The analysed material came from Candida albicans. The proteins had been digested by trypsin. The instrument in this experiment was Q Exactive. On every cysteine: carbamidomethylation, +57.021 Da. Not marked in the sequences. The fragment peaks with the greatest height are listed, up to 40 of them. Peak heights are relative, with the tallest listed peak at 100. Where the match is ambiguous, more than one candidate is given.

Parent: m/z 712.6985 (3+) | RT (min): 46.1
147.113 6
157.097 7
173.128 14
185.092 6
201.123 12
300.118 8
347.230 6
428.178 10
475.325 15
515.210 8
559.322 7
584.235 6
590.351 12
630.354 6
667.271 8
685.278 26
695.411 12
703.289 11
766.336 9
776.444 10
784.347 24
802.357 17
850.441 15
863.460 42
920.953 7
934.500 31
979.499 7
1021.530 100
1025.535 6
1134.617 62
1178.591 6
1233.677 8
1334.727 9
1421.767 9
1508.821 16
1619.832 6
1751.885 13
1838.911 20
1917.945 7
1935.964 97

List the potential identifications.
ISPSDQSSTVISASWDKTVK
Match confidence: 0.99
Competing matches: none

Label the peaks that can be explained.
147.113 = y1 | 157.097 = int(SP-28) | 173.128 = a2 | 185.092 = int(SP) | 201.123 = b2 | 300.118 = int(PSD) | 347.230 = y3 | 428.178 = int(PSDQ) | 475.325 = y4 | 515.210 = int(PSDQS) | 590.351 = y5 | 784.347 = b8-18 | 802.357 = b8 | 863.460 = y7 | 934.500 = y8 | 1021.530 = y9 | 1134.617 = y10 | 1233.677 = y11 | 1334.727 = y12 | 1421.767 = y13 | 1619.832 = y15-17 | 1751.885 = y16 | 1838.911 = y17 | 1917.945 = y18-18 | 1935.964 = y18

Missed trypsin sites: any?
1, on the C-terminal side of K17.